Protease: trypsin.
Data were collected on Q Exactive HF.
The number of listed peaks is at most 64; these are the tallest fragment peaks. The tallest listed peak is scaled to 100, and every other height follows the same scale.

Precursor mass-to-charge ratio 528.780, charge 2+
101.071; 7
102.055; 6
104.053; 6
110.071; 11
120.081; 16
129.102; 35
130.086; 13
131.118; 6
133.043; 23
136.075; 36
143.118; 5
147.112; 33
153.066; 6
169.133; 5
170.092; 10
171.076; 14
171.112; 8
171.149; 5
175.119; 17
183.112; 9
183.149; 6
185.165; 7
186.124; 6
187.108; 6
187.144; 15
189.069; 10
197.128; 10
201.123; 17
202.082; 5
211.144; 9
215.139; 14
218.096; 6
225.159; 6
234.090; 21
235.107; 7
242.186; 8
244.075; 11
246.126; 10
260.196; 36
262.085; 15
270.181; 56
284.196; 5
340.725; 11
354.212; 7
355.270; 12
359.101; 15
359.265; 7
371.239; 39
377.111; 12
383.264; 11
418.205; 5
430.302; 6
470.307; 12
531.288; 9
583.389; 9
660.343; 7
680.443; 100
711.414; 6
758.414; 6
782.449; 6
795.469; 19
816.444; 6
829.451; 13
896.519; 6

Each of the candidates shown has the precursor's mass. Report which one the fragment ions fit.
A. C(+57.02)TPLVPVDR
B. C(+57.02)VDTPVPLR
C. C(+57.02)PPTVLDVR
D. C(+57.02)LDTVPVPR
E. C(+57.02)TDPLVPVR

Candidate E: C(+57.02)TDPLVPVR. The b and y ions that match come to 4 for A, 2 for B, 2 for C, 3 for D and 10 for E.

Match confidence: 0.99
Peak assignments:
  133.043 a1
  175.119 y1
  234.090 a2
  244.075 b2-H2O
  262.085 b2
  340.725 y6 2+
  354.212 y3-NH3
  359.101 b3-H2O
  371.239 y3
  377.111 b3
  470.307 y4
  583.389 y5
  680.443 y6
  795.469 y7
  896.519 y8